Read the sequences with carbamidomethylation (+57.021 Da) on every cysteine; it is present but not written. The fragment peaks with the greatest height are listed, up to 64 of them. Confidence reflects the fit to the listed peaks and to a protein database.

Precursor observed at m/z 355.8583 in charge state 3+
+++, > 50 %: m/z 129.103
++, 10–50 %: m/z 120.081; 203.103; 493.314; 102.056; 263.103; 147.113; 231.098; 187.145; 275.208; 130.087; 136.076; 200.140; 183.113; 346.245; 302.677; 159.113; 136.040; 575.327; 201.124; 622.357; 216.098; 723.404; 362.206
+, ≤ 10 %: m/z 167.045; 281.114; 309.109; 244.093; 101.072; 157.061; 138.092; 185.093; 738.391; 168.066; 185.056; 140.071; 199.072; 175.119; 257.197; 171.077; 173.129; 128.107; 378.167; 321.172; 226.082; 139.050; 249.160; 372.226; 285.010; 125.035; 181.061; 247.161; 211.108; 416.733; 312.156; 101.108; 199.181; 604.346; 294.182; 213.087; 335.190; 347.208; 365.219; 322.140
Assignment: NEVTEFAKK, very high
Chemical formula: C47H76N12O16
Calculated mass: 1064.5502 Da
Precursor mass error: +2.7 ppm
Share of listed intensity explained: 49%
Bonds covered: 7 of 8
Protein match: Albumin (ALB, P35747)
Protein's organism: Equus caballus
Peptide ends: one end was not made by the enzyme
Order not fixed by the main ion series: N1-E2
Peak identities: K immonium at 101.108, E immonium at 102.056, F immonium at 120.081, y1-H2O+ at 129.103, y1-NH3+ at 130.087, y1+ at 147.113, a2+ at 216.098, b2-H2O+ at 226.082, b2+ at 244.093, y4++ at 247.161, y2-H2O+ at 257.197, y2+ at 275.208, y5-H2O++ at 302.677, y3+ at 346.245, internal FAK at 347.208, y6++ at 362.206, internal TEF at 378.167, y4+ at 493.314, y5-H2O+ at 604.346, y5+ at 622.357, y6+ at 723.404

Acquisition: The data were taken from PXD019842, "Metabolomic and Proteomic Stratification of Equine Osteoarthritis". Sample from Equus caballus. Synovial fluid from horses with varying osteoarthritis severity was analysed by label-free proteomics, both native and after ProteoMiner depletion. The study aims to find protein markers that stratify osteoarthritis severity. Conditions of this sample: material: synovial fluid; extract: native (no depletion). Digestion was done with trypsin. Acquisition instrument: Q Exactive.